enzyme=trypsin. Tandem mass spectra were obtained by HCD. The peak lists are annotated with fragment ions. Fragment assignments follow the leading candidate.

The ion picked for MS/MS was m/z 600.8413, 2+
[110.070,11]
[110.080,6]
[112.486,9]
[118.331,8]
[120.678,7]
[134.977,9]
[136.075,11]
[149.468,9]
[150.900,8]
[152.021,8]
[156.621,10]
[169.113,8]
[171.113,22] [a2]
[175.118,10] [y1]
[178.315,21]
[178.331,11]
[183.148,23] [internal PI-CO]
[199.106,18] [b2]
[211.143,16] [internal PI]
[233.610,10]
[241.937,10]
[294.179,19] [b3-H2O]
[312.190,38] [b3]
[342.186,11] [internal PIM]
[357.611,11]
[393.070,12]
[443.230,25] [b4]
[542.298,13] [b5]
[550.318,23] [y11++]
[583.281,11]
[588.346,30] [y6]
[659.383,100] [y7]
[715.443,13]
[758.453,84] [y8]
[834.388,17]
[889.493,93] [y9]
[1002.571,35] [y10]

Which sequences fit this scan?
{"TPIMVATAVAAR": "99%"}

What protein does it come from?
RNA helicase (FGENESH: predicted gene_2.381, A0A0K3CDW2, Rhodotorula toruloides), residues 486 to 497 (other genes whose proteins hold it: 1).